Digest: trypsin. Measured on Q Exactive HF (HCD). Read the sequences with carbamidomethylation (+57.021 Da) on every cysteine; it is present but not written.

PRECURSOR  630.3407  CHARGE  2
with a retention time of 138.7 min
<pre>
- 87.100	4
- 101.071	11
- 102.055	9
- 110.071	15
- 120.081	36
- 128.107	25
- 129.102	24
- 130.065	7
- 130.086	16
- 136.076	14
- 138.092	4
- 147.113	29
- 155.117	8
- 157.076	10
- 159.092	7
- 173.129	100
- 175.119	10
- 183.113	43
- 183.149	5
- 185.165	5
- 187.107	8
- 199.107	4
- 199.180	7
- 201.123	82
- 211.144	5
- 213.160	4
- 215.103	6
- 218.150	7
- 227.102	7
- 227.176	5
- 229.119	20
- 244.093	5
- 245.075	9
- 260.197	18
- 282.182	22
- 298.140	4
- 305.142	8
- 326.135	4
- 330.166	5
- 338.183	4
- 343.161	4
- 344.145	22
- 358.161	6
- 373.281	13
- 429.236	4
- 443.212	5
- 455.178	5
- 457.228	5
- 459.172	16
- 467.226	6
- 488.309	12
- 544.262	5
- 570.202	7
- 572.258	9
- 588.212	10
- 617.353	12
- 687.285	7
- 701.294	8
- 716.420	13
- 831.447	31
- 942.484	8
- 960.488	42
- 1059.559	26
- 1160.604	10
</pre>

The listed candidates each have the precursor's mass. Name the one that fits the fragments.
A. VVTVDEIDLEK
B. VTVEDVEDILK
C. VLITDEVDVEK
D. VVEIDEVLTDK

Candidate B, VTVEDVEDILK.

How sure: firm, 99%
Peak annotations: 102.055 imm E | 129.102 y1-H2O | 130.086 y1-NH3 | 147.113 y1 | 173.129 a2 | 183.113 b2-H2O | 187.107 internal DV-CO | 199.180 internal IL-CO | 201.123 b2 | 215.103 internal DV | 227.176 internal IL | 229.119 internal VE | 245.075 internal ED | 260.197 y2 | 282.182 b3-H2O | 326.135 internal VED-H2O | 330.166 internal TVE | 344.145 internal VED | 358.161 internal EDI | 373.281 y3 | 429.236 b4 | 443.212 internal VEDV | 457.228 internal VEDI | 459.172 internal DVED | 488.309 y4 | 544.262 b5 | 617.353 y5 | 716.420 y6 | 831.447 y7 | 942.484 y8-H2O | 960.488 y8 | 1059.559 y9 | 1160.604 y10